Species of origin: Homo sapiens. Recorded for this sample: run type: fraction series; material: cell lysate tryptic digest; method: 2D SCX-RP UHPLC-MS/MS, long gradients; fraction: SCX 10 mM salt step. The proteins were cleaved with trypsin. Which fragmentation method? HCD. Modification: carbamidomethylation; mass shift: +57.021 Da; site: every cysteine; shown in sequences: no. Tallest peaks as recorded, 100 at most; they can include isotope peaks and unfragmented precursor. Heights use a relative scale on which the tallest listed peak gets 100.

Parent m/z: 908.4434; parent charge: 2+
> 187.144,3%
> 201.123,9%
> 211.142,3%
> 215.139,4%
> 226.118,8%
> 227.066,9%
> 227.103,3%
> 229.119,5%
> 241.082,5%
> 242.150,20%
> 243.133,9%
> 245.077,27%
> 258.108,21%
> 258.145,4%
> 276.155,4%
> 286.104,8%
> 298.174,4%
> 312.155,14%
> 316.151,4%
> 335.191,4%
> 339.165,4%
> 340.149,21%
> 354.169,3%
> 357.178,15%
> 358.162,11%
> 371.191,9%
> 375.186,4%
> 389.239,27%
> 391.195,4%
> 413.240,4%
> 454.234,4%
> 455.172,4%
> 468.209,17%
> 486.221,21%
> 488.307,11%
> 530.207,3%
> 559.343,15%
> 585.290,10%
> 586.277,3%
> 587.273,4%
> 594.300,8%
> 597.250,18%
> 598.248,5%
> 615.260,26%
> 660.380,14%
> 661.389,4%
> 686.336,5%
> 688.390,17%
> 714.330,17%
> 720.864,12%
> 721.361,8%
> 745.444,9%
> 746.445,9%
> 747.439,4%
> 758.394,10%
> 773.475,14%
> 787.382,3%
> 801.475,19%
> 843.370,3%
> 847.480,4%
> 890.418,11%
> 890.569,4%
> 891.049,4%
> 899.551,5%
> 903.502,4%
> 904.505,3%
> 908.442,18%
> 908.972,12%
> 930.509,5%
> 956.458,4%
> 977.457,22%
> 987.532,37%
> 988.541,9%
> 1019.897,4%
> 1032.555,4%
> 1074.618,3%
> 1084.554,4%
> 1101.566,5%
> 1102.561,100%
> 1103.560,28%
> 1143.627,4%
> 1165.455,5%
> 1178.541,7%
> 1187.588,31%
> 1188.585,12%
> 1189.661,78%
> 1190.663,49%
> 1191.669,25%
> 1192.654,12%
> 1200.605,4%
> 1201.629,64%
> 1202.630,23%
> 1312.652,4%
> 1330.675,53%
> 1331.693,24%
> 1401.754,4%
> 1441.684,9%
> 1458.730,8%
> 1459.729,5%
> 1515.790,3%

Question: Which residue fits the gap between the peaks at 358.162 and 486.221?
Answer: Observed 128.059, residue mass 128.059, matched to glutamine (Q).

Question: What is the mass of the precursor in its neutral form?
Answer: 1814.872 Da, the result of (m/z minus 1.00728) times 2.

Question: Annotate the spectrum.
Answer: 1102.56: y10, 1201.63: y11, 1330.68: y12, 987.53: y9, 1103.56: y10 iso1, 389.24: y3, 245.08: b2, 615.26: b5, 1202.63: y11 iso1, 340.15: b3-18, 258.11: internal QE, 486.22: b4, 242.15: internal LQ, 801.48: y7, 908.44: parent^2+, 597.25: b5-18, 468.21: b4-18, 688.39: y6, 714.33: b6, 357.18: internal DLQ, 559.34: y5, 720.86: y13-18^2+, 488.31: y4, 358.16: b3, 371.19: internal LQE, 201.12: internal DL-28, 243.13: internal EI, 227.07: b2-18, 988.54: y9 iso1, 721.36: y13-18^2+ iso1, 1458.73: y13, 1459.73: y13 iso1, 229.12: internal DL, 930.51: y8, 598.25: b5-18 iso1, 686.34: a6, 258.15: y2-18, 276.16: y2, 413.24: internal IEAV, 215.14: internal EI-28, 1312.65: y12-18, 1084.55: y10-18

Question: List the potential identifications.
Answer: EDLQEVDGEIEAVLQ[Deamidated]K
Estimated probability: 99%

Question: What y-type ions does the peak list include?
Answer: y2, y3, y4, y5, y6, y7, y8, y9, y10, y11, y12 and y13.

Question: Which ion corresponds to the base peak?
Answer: Peak at m/z 1102.561, assigned y10: the last 10 residues (DGEIEAVLQK), charge 1+.

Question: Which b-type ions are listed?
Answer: b2, b3, b4, b5 and b6.